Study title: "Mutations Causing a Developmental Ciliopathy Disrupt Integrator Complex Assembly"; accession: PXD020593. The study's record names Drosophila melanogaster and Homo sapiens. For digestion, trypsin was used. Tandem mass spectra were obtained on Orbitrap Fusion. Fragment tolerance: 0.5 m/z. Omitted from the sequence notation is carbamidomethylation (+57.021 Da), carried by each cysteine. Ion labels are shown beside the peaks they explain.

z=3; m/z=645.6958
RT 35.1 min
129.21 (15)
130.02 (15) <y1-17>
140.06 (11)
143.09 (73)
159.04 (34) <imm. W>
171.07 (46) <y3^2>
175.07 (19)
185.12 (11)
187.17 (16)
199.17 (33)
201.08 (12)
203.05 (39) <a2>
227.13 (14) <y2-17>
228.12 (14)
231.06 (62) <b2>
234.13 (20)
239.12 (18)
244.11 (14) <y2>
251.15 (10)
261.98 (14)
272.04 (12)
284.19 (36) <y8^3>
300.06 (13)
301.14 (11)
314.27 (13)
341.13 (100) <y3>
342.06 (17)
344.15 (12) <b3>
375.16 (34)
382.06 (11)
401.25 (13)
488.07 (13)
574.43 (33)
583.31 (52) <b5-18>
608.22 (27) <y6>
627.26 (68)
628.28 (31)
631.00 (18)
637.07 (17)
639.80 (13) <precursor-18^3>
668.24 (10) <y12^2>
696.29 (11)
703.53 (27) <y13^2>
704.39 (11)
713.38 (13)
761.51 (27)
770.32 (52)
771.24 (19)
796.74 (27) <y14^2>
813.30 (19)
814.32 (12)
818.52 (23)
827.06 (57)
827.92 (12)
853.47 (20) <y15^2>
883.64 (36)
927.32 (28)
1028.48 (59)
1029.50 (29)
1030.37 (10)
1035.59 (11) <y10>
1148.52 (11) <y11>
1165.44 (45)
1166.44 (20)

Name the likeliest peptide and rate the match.
TELWAWLADKLPGLPPK
Match probability: 99%
Runners-up: none in contention

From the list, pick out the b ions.
b2 and b3.